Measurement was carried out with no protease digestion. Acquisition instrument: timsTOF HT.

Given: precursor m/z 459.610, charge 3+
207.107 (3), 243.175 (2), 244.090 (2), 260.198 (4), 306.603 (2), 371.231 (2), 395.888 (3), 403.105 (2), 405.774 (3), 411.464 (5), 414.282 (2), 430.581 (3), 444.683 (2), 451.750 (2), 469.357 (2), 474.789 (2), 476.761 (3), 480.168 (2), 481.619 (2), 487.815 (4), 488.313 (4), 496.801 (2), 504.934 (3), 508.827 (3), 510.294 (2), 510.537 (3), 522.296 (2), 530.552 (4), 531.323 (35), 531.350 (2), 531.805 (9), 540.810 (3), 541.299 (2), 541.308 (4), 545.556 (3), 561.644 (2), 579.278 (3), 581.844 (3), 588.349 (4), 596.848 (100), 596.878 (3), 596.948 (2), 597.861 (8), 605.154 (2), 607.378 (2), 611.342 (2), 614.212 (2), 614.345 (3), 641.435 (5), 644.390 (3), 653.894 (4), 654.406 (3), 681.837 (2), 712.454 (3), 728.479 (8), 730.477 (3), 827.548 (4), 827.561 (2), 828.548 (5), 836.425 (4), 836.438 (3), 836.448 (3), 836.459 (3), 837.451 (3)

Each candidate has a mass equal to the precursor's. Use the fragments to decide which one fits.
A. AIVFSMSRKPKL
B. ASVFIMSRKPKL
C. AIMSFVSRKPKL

C - AIMSFVSRKPKL. Matched b and y ions by option: 5 for A, 4 for B and 9 for C.

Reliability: 99%
Peak annotations: 243.175 is y4++, 260.198 is y2, 414.282 is y7++, 487.815 is y8++, 488.313 is y8++ isotope, 531.323 is y9++, 596.848 is y10++, 614.345 is b11-H2O++, 641.435 is y5, 644.390 is y11-H2O++, 728.479 is y6, 827.548 is y7